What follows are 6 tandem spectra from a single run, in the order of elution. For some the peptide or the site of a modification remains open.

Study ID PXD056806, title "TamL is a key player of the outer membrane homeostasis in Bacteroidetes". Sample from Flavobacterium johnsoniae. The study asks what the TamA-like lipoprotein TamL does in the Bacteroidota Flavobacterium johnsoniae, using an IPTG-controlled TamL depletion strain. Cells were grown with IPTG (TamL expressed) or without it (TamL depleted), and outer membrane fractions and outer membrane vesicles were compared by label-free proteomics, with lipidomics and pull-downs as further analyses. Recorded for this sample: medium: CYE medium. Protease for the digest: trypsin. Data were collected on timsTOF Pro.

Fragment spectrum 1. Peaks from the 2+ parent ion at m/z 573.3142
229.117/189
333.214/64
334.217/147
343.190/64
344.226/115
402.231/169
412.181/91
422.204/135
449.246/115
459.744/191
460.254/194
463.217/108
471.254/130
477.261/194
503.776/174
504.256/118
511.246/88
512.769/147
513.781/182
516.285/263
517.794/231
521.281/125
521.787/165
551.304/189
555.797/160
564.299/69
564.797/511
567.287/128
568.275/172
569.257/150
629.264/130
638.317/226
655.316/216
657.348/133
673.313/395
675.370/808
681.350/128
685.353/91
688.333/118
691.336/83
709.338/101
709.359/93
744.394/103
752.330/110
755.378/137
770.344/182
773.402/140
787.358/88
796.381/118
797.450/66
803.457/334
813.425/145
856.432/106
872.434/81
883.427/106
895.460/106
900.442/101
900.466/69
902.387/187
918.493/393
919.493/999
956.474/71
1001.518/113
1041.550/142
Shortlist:
1. NIDKNIDSVK, firm
Ions assigned: y3 +SVK = 333.21, y6 +NID = 675.37, y7 +K = 803.46, y7^2+ = 402.23, y8 +D = 918.49, y8^2+ = 459.74, y9^2+ +I = 516.29, b4 = 471.25, b7 +NID = 813.43, b8 +S = 900.44, y6-H2O = 657.35, y8-H2O = 900.47, b5-H2O = 567.29, b5-NH3 = 568.28, b6-NH3 = 681.35, b7-NH3 = 796.38, b8-NH3 = 883.43, p-H2O^2+ = 564.30, p-NH3^2+ = 564.80

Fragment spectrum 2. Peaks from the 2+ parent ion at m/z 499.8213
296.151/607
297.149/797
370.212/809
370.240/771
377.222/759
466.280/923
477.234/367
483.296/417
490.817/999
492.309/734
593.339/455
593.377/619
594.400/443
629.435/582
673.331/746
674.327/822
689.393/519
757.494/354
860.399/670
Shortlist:
1. QIQLQLKK, good
Ions assigned: y5 = 629.44, y6 +Q = 757.49, b3 +QIQ = 370.21, b4 +L = 483.30, b5-H2O = 593.34, p-H2O^2+ = 490.82

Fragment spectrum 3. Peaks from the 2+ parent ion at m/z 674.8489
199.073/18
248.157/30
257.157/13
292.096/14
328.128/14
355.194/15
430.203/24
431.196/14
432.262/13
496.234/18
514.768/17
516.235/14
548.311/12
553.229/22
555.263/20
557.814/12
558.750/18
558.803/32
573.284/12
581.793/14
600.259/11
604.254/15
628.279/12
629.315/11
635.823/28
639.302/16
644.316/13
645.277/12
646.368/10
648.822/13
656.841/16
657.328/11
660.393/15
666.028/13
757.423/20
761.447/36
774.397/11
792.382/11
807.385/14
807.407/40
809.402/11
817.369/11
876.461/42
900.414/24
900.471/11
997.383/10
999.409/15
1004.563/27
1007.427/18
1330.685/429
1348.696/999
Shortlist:
1. ESQKDTLDALTK, good
Ions assigned: y2 +TK = 248.16, y6 = 660.39, y7 +T = 761.45, y8 +D = 876.46, y9 +K = 1004.56, y10-H2O^2+ = 557.81, b2-H2O = 199.07, p = 1348.70

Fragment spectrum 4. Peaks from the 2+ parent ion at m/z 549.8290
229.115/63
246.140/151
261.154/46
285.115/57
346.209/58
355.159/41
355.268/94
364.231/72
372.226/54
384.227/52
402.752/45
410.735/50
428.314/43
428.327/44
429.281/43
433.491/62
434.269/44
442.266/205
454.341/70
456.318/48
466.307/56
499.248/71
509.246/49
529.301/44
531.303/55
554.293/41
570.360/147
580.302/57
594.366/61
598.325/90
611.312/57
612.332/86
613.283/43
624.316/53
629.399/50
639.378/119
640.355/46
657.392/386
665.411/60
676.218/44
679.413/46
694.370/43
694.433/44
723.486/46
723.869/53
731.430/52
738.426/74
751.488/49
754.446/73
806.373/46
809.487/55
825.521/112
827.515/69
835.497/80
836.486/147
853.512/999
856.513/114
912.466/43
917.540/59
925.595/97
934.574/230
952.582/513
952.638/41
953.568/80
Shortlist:
1. VISAAKTGIPAA, tentative
Ions assigned: y6 = 529.30, y7 +K = 657.39, b5 = 442.27, b6 +K = 570.36, y7-H2O = 639.38, y7-NH3 = 640.36

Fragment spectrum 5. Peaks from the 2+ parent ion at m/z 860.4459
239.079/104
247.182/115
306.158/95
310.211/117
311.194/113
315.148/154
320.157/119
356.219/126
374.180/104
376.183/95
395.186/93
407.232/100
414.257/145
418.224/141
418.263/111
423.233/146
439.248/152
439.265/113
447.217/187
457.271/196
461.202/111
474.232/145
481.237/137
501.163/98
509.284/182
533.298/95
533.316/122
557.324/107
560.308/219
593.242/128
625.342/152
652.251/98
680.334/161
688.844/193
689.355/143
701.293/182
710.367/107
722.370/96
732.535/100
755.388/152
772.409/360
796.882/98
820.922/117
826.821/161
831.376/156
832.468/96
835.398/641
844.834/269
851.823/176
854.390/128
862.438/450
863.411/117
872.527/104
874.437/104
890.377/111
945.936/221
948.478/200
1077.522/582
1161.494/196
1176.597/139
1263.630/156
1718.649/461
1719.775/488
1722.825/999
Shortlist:
1. ELITSVEIPDNNFTK, good
Ions assigned: y7 = 835.40, y8 +I = 948.48, y9 +E = 1077.52, y10 +V = 1176.60, y11 +S = 1263.63, b3 +ELI = 356.22, b4 +T = 457.27, b7 +SVE = 772.41, b4-H2O = 439.25

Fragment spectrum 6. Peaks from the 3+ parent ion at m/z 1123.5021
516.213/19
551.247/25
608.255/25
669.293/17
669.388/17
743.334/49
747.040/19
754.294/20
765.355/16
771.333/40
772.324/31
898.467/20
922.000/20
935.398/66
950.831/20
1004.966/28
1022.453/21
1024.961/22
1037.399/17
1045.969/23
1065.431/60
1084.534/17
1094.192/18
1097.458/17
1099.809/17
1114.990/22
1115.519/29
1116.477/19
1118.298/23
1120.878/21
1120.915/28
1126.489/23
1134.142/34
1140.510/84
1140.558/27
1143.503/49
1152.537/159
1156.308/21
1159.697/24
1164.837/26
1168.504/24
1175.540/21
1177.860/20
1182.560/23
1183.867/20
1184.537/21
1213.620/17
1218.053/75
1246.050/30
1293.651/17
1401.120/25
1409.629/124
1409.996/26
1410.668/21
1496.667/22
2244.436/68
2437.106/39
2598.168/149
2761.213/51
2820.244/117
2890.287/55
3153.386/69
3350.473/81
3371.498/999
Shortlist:
1. TNYTAGYYMPAESTDFNAVEQHGFANIDNK, tentative
Ions assigned: y21^2+ = 1152.54, y22^2+ +M = 1218.05, y23 +Y = 2598.17, y24 +Y = 2761.21, y25^2+ +G = 1409.63, y28 +YTA = 3153.39, b5 = 551.25, b7 +GY = 771.33, b9 +YM = 1065.43, b22^2+ = 1246.05, y25-NH3^2+ = 1401.12, b7-NH3 = 754.29, a7 = 743.33